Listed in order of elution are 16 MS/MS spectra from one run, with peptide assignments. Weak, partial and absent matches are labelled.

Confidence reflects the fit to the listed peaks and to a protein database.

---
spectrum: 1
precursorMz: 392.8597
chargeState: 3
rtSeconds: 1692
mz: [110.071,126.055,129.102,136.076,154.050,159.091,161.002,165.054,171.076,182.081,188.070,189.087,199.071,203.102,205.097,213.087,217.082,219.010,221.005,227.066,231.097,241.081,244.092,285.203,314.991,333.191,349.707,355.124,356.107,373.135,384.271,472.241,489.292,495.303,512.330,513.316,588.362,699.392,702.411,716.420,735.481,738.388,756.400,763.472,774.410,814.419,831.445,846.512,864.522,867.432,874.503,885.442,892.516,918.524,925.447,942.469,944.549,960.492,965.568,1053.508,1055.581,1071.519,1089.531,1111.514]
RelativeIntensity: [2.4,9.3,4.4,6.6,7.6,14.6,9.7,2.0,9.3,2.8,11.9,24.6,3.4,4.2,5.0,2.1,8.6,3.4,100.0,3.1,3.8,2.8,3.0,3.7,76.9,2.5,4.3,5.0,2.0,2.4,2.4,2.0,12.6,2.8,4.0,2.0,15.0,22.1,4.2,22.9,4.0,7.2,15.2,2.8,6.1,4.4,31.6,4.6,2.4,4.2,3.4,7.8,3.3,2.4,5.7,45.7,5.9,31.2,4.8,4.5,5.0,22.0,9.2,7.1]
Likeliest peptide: unassigned

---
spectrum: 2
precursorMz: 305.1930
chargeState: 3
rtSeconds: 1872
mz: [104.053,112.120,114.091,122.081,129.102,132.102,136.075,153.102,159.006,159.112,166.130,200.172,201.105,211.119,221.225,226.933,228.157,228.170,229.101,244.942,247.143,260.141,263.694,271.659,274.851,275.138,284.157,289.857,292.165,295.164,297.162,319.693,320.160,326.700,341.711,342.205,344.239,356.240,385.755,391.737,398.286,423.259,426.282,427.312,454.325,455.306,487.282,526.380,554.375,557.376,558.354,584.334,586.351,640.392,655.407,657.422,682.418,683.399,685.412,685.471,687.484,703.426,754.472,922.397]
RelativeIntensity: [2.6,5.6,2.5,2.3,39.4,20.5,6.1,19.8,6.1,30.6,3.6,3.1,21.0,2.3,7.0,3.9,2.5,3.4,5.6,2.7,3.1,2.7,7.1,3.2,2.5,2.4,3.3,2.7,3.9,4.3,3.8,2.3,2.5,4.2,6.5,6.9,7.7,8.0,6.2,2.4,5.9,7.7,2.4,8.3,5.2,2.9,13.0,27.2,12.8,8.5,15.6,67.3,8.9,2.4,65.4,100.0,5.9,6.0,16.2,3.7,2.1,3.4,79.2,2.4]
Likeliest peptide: KVCRPVVL (strong, 90%) / PMKARVVL (very weak, 10%)
The fragments do not clearly separate these candidates.
Fragment matches under the best match: y1 132.102, b2 228.170, b4 487.282, b5 584.334, b6 683.399, b6^2 342.205, b7^2 391.737, y1-H2O 114.091, b5-NH3^2 284.157, a2 200.172, a6 655.407

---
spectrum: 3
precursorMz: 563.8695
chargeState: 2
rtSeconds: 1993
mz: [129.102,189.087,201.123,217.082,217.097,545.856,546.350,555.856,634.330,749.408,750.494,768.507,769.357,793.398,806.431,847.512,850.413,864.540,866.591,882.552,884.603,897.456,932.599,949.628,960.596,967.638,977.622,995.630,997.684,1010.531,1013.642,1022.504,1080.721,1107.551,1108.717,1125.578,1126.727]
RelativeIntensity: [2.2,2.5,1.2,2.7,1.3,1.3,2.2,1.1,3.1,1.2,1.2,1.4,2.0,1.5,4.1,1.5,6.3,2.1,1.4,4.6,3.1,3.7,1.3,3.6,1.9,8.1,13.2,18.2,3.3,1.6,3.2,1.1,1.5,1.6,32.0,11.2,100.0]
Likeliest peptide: ELKRKLNIL (very strong, 98%)
Fragment matches: y7 884.603, y8 997.684, b6 768.507, b7 882.552, b8 995.630, b6-H2O 750.494, b7-H2O 864.540, b8-H2O 977.622, a8 967.638, p 1126.727

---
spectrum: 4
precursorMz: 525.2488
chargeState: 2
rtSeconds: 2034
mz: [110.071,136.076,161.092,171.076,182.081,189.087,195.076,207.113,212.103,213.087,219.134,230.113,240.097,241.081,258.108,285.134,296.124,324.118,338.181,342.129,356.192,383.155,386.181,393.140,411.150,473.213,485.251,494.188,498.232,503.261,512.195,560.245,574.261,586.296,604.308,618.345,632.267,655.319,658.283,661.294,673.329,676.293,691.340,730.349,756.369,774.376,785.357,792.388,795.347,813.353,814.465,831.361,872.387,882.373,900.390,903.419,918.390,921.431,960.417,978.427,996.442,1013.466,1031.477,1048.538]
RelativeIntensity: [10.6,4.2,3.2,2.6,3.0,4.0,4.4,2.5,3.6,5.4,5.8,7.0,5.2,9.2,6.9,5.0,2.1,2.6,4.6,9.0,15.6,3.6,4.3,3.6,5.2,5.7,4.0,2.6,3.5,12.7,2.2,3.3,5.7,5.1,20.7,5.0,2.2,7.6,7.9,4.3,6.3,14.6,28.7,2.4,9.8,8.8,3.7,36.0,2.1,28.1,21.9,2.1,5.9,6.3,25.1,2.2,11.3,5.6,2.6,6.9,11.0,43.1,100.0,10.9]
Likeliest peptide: QETSTFHSL (very strong, 99%)
Fragment matches: y2 219.134, y3 356.192, y4 503.261, y5 604.308, y6 691.340, y7 792.388, y8 921.431, b2 258.108, b7 831.361, b8 918.390, y3-H2O 338.181, y4-H2O 485.251, y5-H2O 586.296, y6-H2O 673.329, y7-H2O 774.376, y8-H2O 903.419, b2-H2O 240.097, b2-NH3 241.081, b3-NH3 342.129, b6-H2O 676.293, b7-H2O 813.353, b8-H2O 900.390, a2 230.113, int(TS-CO) 161.092, int(TS-H2O) 171.076, int(TS) 189.087, int(FH) 285.134, int(TFH) 386.181, int(STFH) 473.213, imm. H 110.071

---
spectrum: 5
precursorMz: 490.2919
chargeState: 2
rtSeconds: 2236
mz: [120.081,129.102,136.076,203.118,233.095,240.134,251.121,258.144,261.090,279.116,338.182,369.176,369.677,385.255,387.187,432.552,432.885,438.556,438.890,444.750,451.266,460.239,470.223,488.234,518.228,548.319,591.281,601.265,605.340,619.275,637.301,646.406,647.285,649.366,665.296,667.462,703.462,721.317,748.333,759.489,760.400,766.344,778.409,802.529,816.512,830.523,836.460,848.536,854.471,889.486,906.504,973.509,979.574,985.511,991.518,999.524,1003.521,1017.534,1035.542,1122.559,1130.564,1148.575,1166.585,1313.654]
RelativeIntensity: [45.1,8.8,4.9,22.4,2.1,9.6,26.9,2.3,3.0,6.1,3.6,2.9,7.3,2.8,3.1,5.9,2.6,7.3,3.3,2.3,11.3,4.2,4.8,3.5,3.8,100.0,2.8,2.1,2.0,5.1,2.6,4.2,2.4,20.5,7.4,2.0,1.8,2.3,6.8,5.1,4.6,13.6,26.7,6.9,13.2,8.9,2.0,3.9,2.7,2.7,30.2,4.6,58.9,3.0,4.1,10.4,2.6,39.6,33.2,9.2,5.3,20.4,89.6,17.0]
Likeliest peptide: YGLKRIVM (moderate, 75%)
Fragment matches: y5 646.406, y6 759.489, y7 816.512, b7 830.523, a7 802.529, p 979.574, imm. Y 136.076

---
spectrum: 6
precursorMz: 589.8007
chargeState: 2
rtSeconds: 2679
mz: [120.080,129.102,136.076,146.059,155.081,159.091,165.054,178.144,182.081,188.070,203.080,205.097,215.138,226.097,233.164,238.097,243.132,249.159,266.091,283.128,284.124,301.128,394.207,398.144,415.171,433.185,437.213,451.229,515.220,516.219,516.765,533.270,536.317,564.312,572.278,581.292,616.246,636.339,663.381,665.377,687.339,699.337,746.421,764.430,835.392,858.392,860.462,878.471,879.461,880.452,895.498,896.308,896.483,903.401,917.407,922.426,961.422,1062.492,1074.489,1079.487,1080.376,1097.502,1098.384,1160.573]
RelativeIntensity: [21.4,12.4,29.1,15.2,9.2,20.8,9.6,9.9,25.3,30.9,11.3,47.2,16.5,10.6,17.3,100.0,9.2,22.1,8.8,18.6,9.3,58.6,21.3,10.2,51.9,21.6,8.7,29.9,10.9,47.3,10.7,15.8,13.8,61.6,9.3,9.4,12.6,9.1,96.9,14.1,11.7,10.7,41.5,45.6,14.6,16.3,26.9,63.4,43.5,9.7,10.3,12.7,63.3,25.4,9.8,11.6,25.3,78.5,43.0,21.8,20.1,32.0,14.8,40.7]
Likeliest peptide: no confident match

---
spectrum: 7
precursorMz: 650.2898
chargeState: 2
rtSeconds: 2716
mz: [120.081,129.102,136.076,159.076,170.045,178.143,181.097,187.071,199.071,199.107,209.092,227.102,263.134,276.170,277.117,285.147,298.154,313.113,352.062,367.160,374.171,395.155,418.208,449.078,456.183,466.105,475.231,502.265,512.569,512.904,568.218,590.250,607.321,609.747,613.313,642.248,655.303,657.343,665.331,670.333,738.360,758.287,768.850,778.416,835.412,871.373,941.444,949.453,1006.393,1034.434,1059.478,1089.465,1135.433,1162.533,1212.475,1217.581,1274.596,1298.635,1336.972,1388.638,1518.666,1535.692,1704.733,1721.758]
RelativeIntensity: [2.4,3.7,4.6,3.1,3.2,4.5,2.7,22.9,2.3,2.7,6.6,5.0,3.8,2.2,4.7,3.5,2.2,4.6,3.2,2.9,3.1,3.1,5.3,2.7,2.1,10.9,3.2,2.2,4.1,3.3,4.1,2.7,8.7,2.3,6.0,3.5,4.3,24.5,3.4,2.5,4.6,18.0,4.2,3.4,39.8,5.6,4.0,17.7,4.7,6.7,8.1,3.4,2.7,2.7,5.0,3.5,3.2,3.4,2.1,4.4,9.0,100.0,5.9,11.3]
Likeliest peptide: not identified

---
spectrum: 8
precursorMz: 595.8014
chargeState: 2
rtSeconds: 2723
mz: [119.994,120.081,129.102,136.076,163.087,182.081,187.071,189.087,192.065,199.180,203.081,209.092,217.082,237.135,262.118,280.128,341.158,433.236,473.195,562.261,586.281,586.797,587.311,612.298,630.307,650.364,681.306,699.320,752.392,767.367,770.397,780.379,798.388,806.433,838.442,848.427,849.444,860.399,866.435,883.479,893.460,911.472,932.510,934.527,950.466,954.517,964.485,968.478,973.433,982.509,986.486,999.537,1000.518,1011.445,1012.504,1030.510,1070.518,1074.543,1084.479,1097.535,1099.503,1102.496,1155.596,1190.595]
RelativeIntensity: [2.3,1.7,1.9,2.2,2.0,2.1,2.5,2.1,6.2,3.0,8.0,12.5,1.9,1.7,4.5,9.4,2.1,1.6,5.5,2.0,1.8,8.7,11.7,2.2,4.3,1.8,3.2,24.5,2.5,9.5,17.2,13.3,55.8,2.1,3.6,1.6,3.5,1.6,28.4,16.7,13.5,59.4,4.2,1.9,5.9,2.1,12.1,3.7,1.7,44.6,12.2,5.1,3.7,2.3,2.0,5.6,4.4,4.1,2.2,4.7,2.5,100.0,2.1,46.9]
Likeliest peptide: unassigned

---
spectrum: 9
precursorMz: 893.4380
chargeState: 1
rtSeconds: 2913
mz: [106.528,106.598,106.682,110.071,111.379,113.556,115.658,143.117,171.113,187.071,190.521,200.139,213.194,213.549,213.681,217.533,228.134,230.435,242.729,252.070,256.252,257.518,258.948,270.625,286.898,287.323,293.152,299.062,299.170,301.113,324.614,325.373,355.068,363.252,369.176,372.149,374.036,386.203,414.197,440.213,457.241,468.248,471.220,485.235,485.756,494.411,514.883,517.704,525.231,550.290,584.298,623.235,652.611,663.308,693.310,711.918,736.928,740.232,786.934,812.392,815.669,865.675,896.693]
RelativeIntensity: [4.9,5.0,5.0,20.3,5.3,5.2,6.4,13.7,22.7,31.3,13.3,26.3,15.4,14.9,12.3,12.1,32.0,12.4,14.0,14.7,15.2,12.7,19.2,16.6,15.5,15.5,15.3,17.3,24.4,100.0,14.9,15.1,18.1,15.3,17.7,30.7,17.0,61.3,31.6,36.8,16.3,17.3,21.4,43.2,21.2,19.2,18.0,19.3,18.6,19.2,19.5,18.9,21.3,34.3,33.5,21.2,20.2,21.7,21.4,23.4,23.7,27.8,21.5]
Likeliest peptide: GENIAVAGY (strong, 90%)
Fragment matches: b2 187.071, b3 301.113, b4 414.197, b5 485.235, b6 584.298, a4 386.203, a5 457.241

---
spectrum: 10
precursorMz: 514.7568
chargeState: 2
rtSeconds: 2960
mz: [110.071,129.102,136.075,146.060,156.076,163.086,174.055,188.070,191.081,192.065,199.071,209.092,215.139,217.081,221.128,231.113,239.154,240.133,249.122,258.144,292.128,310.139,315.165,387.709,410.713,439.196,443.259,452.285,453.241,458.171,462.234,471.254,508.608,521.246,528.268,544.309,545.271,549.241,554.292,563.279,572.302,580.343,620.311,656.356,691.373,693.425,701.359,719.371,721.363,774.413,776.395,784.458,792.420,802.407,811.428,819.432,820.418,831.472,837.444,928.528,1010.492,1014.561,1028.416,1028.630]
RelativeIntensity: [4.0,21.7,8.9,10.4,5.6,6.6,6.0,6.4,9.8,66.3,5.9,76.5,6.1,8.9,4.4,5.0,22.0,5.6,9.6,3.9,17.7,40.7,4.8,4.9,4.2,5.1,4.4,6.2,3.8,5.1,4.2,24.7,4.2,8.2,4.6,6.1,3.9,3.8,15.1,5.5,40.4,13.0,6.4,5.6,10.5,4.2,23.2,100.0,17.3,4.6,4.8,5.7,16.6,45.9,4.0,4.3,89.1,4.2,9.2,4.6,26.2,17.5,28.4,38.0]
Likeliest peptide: unassigned

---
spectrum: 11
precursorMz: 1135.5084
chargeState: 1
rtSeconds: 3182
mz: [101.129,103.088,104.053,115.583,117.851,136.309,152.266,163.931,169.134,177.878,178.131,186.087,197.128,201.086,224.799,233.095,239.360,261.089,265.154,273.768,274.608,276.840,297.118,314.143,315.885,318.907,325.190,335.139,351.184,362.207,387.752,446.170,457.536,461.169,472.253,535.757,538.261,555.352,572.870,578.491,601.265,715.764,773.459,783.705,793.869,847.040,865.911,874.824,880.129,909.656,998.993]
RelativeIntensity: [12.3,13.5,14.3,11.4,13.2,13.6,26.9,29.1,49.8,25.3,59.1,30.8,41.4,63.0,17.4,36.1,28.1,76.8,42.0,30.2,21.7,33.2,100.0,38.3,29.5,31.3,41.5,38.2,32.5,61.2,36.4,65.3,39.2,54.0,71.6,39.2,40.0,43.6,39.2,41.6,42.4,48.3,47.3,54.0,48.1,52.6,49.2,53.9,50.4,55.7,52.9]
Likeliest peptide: AEMEGQQPVF (strong, 85%)
Fragment matches: y2 265.154, y3 362.207, b2 201.086, b4 461.169, y4-H2O 472.253, imm. M 104.053

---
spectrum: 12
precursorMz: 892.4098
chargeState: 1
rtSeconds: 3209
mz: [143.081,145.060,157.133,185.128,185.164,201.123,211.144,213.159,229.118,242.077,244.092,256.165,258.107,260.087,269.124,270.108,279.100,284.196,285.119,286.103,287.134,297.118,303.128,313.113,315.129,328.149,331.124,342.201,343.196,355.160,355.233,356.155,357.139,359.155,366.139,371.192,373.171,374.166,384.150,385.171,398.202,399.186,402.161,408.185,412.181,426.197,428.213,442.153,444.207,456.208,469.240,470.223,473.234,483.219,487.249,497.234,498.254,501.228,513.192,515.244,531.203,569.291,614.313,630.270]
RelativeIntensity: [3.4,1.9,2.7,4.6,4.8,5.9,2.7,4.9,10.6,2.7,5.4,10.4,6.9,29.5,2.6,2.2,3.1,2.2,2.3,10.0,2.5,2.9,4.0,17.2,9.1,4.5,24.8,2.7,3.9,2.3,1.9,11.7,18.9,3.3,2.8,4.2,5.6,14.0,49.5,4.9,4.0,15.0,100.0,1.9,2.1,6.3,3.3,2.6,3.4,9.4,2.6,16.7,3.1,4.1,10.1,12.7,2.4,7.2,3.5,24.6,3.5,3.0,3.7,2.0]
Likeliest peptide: SGDAAIVEM (strong, 95%)
Fragment matches: y2 279.100, b2 145.060, b3 260.087, b4 331.124, b5 402.161, b6 515.244, b7 614.313, b4-H2O 313.113, b5-H2O 384.150, b6-H2O 497.234, a4 303.128, a5 374.166, a6 487.249, int(AA) 143.081, int(AI-CO) 157.133, int(AI) 185.128, int(IV-CO) 185.164, int(VE-CO) 201.123, int(IV) 213.159, int(VE) 229.118, int(GDA) 244.092, int(AAI) 256.165, int(DAA) 258.107, int(AIV) 284.196, int(GDAA) 315.129, int(IVE) 342.201, int(AAIV) 355.233, int(DAAI) 371.192

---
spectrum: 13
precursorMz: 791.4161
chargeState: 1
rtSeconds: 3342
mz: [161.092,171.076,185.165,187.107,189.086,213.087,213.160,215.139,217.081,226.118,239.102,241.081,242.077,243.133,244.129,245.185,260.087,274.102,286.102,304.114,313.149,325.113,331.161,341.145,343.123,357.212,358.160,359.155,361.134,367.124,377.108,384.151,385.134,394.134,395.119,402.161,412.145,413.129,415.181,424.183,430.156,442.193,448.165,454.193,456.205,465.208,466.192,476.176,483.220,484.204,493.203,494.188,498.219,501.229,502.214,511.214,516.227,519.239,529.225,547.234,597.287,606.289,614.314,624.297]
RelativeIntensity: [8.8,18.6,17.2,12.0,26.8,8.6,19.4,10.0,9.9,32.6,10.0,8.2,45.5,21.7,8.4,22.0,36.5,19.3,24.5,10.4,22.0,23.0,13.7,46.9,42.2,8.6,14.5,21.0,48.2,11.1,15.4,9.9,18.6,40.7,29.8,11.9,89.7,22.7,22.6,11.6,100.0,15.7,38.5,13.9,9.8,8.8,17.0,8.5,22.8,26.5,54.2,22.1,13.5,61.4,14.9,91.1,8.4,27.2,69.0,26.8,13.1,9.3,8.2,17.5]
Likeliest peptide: STDGSVLL (strong, 95%)
Fragment matches: y2 245.185, b2 189.086, b3 304.114, b4 361.134, b5 448.165, b6 547.234, b4-H2O 343.123, b5-H2O 430.156, b6-H2O 529.225, a2 161.092, a6 519.239, int(GSV-H2O) 226.118, int(DGS-H2O) 242.077, int(GSV) 244.129, int(DGS) 260.087, int(TDG) 274.102, int(GSVL) 357.212, int(DGSV) 359.155

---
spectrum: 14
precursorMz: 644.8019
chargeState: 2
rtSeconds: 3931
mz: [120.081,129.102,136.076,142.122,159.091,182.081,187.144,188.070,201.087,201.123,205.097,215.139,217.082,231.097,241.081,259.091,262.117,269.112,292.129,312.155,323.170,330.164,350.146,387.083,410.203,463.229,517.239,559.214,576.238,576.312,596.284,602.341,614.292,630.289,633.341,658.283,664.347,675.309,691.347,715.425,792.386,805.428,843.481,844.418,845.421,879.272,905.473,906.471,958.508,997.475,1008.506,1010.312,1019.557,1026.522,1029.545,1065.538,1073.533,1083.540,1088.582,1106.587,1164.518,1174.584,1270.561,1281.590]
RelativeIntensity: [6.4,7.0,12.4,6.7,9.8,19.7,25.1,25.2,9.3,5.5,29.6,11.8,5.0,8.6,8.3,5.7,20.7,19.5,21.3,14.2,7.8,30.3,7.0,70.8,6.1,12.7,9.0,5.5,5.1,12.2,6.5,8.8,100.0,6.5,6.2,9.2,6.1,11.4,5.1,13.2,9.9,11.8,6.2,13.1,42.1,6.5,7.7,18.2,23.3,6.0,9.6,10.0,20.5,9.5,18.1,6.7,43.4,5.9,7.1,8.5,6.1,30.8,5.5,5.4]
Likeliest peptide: AEVNNFPPQSW (strong, 95%)
Fragment matches: y1 205.097, y2 292.129, y4 517.239, y5 614.292, b2 201.087, b6 675.309, b9 997.475, y5-H2O 596.284, b6-NH3 658.283, int(PPQ) 323.170, int(PPQS) 410.203, imm. F 120.081, imm. W 159.091
Probable second peptide in the scan: EEADQLRALGW (2+, m/z 644.32): b2 259.091, y2 262.117, y5 602.341, y6 715.425, y7 843.481, y8 958.508, b9 1026.522, y9 1029.545, b10 1083.540

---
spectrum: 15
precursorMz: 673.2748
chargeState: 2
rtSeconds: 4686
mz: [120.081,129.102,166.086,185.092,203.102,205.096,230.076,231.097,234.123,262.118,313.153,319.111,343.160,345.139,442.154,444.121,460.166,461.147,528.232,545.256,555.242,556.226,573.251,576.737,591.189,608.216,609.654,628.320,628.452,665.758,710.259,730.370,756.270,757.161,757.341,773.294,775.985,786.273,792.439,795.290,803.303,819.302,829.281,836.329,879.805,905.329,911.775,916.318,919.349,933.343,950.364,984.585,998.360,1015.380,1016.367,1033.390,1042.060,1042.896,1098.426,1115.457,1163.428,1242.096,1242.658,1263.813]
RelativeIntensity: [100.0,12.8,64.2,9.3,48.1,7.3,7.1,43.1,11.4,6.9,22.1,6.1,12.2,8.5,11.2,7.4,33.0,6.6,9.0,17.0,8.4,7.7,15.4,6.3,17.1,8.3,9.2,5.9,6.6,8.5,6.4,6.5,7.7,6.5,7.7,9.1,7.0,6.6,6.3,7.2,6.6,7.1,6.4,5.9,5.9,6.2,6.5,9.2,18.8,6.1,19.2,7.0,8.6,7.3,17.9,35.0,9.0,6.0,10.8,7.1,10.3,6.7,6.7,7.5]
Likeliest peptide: no peptide assigned

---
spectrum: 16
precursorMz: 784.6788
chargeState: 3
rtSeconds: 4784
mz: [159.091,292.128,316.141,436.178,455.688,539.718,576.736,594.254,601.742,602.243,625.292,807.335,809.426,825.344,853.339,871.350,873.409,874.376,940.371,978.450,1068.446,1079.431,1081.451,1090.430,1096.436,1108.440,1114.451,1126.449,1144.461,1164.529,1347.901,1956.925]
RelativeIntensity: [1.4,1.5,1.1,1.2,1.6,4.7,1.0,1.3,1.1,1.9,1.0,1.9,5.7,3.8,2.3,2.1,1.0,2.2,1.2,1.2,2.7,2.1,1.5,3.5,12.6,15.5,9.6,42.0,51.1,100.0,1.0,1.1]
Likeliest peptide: unidentified

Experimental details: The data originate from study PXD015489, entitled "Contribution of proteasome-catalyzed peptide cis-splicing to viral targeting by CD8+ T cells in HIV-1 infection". The sample is from Homo sapiens. Sample conditions: strain: C8166; material: T cell line cells; treatment: HIV-1 IIIB infection; extract: HLA class I-bound peptides (W6/32 immunoprecipitation). Note that the peptides were measured with no protease digestion. The peptides were measured on Orbitrap Fusion Lumos.